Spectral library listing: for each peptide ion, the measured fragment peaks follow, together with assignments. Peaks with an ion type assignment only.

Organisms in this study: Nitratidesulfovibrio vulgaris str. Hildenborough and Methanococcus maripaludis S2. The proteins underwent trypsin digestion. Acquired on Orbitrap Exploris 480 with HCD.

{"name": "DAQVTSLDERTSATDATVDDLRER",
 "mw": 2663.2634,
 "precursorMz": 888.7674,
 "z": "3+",
 "mz": [101.0714, 159.0773, 175.1197, 187.0721, 287.1782, 315.1314, 344.6920, 414.2011, 502.2678, 515.2485, 537.7830, 573.3526, 688.3754, 775.3771, 803.4053, 826.7501, 850.4280, 853.4309, 882.7632, 908.9432, 909.4418, 917.9532, 966.9493, 1023.5046, 1067.0157, 1075.5341, 1117.5404, 1126.0544, 1167.0690, 1175.5875, 1245.5823, 1590.7408],
 "height": [34, 13, 31, 21, 94, 57, 68, 19, 8, 9, 100, 8, 13, 7, 9, 23, 80, 8, 55, 9, 11, 30, 9, 7, 20, 18, 51, 39, 23, 19, 16, 18],
 "annotation": ["Imm-Q", "a(2)", "y(1)", "b(2)", "y(4)++", "b(3)", "y(5)++", "b(4)", "y(8)++", "b(5)", "y(9)++", "y(4)", "y(5)", "y(14)++", "y(6)", "y(22)+++", "y(23)+++", "y(15)++", "precursor-H2O+++", "y(16)-H2O++", "y(16)-NH3++", "y(16)++", "y(17)-NH3++", "y(18)-NH3++", "y(19)-NH3++", "y(19)++", "y(20)-NH3++", "y(20)++", "y(21)-NH3++", "y(21)++", "b(23)++", "b(15)"]}
Conf.: confident

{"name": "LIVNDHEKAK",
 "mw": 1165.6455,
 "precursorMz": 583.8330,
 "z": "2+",
 "mz": [129.1029, 130.0874, 147.1133, 199.1814, 218.1506, 227.1763, 326.2437, 329.1468, 346.2461, 421.2138, 461.7430, 462.2389, 470.7479, 475.2876, 496.1816, 518.7812, 527.2897, 574.8270, 575.3206, 612.3502, 727.3747, 821.4190, 823.4088, 824.3931, 841.4200, 922.4785, 940.4886, 949.5118, 1002.5363, 1020.5496, 1053.5757],
 "height": [12, 4, 10, 86, 10, 52, 4, 4, 8, 11, 10, 6, 61, 7, 4, 4, 26, 11, 8, 21, 14, 6, 4, 6, 50, 9, 100, 6, 4, 6, 7],
 "annotation": ["y(1)-H2O", "y(1)-NH3", "y(1)", "a(2)", "y(2)", "b(2)", "b(3)", "internal VND", "y(3)", "y(7)++", "y(8)-H2O++", "y(8)-NH3++", "y(8)++", "y(4)", "internal NDHE", "y(9)-NH3++", "y(9)++", "precursor-H2O++", "precursor-NH3++", "y(5)", "y(6)", "b(7)", "y(7)-H2O", "y(7)-NH3", "y(7)", "y(8)-H2O", "y(8)", "b(8)", "b(9)-H2O", "b(9)", "y(9)"]}
Conf.: confident

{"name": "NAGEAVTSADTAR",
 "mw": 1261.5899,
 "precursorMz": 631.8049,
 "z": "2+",
 "mz": [158.0930, 169.0613, 175.1197, 186.0881, 187.0720, 243.1099, 258.1096, 329.1462, 347.2056, 355.1252, 372.1525, 426.1602, 443.1902, 462.2329, 525.2321, 533.2698, 542.2576, 620.3024, 721.3506, 820.4196, 891.4575, 1020.4998, 1077.5220],
 "height": [35, 4, 18, 47, 5, 10, 16, 4, 13, 6, 15, 8, 12, 5, 5, 9, 4, 28, 100, 54, 66, 17, 54],
 "annotation": ["a(2)", "b(2)-NH3", "y(1)", "b(2)", "internal GE", "b(3)", "internal AGE", "internal AGEA", "y(3)", "b(4)-NH3", "b(4)", "b(5)-NH3", "b(5)", "y(4)", "b(6)-NH3", "y(5)", "b(6)", "y(6)", "y(7)", "y(8)", "y(9)", "y(10)", "y(11)"]}
Conf.: confident

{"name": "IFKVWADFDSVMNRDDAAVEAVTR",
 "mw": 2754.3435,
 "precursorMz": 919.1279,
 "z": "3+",
 "mz": [120.0813, 175.1197, 186.1246, 233.1661, 261.1606, 276.1716, 389.2563, 446.2738, 470.3149, 488.3254, 674.4085, 745.4482, 816.4651, 817.4059, 832.4138, 881.4346, 948.4548, 1005.9688, 1041.4917, 1134.5276, 1146.5615, 1184.0631, 1248.1122],
 "height": [10, 6, 16, 14, 7, 14, 10, 6, 8, 34, 8, 5, 8, 21, 21, 7, 18, 20, 39, 100, 9, 51, 13],
 "annotation": ["Imm-F", "y(1)", "b(3)-H2O++", "a(2)", "b(2)", "y(2)", "b(3)", "y(4)", "b(4)-H2O", "b(4)", "b(5)", "b(6)", "y(8)", "y(15)++", "y(22)+++", "y(23)+++", "y(17)++", "b(17)++", "b(18)++", "y(20)++", "b(20)-H2O++", "y(21)++", "y(22)++"]}
Conf.: confident